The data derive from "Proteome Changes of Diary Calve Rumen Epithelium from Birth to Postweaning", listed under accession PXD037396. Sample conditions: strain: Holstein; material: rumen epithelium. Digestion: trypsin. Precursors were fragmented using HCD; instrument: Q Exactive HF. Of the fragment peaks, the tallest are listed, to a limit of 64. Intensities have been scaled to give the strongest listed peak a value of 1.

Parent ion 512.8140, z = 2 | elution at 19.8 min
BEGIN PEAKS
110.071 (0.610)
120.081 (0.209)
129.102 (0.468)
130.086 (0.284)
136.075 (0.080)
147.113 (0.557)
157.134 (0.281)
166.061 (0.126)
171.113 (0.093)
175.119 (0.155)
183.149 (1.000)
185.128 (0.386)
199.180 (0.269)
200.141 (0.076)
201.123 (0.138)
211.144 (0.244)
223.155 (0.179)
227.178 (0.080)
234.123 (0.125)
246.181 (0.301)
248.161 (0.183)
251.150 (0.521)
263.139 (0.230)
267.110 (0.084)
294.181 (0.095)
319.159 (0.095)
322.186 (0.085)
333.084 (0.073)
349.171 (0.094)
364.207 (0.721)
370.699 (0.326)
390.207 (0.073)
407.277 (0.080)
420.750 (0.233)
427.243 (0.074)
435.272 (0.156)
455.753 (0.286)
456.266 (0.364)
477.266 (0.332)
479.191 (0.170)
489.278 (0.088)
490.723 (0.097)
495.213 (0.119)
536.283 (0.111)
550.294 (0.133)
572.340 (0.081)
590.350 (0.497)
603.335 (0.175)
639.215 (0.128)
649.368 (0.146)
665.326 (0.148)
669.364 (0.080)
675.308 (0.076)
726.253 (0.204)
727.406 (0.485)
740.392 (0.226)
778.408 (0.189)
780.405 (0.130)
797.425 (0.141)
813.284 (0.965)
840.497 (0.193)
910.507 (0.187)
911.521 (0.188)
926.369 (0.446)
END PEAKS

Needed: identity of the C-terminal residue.
Lysine (K)

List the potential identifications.
IALHLTQTK
How sure: 0.99

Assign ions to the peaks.
110.071 -> imm H; 129.102 -> y1-H2O; 130.086 -> y1-NH3; 147.113 -> y1; 157.134 -> a2; 185.128 -> b2; 248.161 -> y2; 322.186 -> internal ALH; 364.207 -> y6²⁺; 407.277 -> a4; 420.750 -> y7²⁺; 435.272 -> b4; 456.266 -> y8²⁺; 477.266 -> y4; 572.340 -> y5-H2O; 590.350 -> y5; 727.406 -> y6; 840.497 -> y7; 911.521 -> y8